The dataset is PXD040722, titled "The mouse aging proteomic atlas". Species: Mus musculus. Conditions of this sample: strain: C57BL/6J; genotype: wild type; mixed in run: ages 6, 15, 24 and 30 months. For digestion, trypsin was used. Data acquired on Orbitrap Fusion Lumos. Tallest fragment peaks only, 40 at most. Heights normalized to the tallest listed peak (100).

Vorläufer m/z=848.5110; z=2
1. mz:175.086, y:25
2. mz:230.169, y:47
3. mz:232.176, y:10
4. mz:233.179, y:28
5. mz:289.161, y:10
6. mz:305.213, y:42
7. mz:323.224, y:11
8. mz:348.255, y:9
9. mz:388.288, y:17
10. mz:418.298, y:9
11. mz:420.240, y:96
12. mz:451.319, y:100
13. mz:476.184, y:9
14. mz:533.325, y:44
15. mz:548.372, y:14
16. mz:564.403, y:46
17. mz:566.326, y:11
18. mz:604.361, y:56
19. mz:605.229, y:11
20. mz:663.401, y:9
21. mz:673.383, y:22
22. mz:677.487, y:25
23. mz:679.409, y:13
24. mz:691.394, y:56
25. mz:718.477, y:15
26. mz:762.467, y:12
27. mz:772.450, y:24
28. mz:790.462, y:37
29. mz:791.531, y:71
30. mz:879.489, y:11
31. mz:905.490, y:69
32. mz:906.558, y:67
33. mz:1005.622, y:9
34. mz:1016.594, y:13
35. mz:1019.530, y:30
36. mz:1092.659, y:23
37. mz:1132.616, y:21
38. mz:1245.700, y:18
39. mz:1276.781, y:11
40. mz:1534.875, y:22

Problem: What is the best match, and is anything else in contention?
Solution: [TMTpro]-DLASVN[Deamidated]NLLK[TMTpro] (prob. 99%)

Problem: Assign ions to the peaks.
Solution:
- y1, 451.319
- y2, 564.403
- y3, 677.487
- y4, 791.531
- y5, 906.558
- y6, 1005.622
- y7, 1092.659
- y9, 1276.781
- b1, 420.240
- b2, 533.325
- b3, 604.361
- b4, 691.394
- b5, 790.462
- b6, 905.490
- b7, 1019.530
- b8, 1132.616
- b9, 1245.700
- b4-18, 673.383
- b5-18, 772.450
- a4, 663.401
- a5, 762.467
- tag ion, 305.213

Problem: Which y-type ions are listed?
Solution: y1, y2, y3, y4, y5, y6, y7 and y9.

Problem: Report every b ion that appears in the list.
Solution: b1, b2, b3, b4, b5, b6, b7, b8 and b9.

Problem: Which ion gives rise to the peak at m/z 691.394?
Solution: Assignment for m/z 691.394: b4, i.e. the first 4 residues (DLAS), charge 1+.

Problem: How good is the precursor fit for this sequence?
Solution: The theoretical value, m/z 848.5105, yields a relative error of +0.6 ppm.